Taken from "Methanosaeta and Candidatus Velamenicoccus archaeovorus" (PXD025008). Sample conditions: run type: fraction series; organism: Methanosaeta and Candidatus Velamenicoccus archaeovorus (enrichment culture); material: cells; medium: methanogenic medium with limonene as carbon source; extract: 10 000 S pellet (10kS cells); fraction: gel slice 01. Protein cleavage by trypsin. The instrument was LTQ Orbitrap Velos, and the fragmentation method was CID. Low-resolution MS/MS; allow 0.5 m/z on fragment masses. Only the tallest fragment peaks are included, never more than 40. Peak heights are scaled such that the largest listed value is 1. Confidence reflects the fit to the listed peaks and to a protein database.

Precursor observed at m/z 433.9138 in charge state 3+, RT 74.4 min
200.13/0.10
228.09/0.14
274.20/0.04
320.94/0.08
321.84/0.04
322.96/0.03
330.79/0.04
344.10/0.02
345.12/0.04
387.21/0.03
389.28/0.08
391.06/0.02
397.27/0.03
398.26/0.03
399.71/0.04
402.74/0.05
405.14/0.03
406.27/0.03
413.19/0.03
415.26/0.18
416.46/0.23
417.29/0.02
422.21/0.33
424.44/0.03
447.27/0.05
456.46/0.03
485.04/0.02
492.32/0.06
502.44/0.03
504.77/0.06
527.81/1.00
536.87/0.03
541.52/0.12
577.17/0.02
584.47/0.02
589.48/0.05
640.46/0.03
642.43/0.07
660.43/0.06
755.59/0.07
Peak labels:
y2 +VR: 274.20
y3 +D: 389.28
y4 +L: 502.44
y6 +GT: 660.43
y6²⁺: 330.79
y10²⁺: 536.87
b2 +NL: 228.09
b6: 640.46
b6²⁺: 320.94
b9²⁺ +GTL: 456.46
y6-H2O: 642.43
y10-H2O²⁺: 527.81
b4-NH3: 397.27
a2: 200.13
Call: NLADIIGTLDVR
Estimated confidence: confident
Formula: C56H98N16O19; Theoretical neutral mass: 1298.7194 Da; Precursor error: +0.1 ppm; Measured neutral mass: 1298.720 Da; Order taken from the database: N1-L2, A3-I6, G7-T8, V11-R12